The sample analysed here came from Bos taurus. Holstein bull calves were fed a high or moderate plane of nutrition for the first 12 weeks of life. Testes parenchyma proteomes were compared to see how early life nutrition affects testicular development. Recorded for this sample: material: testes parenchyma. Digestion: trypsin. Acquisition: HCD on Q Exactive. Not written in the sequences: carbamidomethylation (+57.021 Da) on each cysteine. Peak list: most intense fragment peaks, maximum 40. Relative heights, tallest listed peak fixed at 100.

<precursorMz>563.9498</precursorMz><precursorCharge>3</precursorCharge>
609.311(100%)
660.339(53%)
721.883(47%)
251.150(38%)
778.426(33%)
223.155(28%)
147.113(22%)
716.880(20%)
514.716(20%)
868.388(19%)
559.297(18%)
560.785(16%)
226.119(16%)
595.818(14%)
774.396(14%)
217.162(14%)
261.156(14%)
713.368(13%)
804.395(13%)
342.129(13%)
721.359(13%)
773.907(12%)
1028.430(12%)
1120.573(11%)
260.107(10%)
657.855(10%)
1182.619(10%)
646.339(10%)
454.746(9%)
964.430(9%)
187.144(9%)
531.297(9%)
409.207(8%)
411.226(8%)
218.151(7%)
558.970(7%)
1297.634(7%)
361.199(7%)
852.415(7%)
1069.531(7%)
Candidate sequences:
1. EETIPPDYRLEEAK - 90%
Share of listed intensity explained: 25%; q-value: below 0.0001
Explained peaks:
  147.113 y1
  218.151 y2
  342.129 b3-H2O
  454.746 y7^2
  560.785 y9^2
  609.311 y10^2
  1120.573 y9